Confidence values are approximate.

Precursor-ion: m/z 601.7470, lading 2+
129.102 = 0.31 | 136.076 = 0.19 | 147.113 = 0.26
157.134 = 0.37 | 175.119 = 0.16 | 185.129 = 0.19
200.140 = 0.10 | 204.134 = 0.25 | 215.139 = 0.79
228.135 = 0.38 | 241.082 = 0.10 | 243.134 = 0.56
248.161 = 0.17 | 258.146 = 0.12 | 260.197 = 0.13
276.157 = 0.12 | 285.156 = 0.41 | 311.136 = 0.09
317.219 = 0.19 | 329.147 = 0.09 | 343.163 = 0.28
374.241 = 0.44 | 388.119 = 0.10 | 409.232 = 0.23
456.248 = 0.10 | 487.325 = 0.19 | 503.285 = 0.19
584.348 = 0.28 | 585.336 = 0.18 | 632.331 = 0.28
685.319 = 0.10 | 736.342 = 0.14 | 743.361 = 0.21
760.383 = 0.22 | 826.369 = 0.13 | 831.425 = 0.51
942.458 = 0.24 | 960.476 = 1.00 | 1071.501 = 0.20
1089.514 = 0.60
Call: NMMC(cam)AADPHR (confidence 90%)
Modifications: carbamidomethylation on C4; Elemental formula: C46H75N17O15S3; Mass error: +0.3 ppm; Share of listed intensity explained: 5%; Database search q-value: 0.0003; Neutral mass: 1201.479 Da
Labelled peaks: 175.119 is y1, 409.232 is y3, 826.369 is y7

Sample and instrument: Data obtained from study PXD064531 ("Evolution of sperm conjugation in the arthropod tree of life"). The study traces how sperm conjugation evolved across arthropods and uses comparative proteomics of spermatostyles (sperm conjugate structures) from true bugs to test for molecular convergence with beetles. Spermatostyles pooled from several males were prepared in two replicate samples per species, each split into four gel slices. Experimental condition: organism: Cuerna striata; material: spermatostyles (pooled from several males); extract: SDS-PAGE gel slice, in-gel tryptic digest; fraction: gel slice 2. Peptides were generated by digestion with trypsin. Which instrument? Orbitrap Fusion Lumos.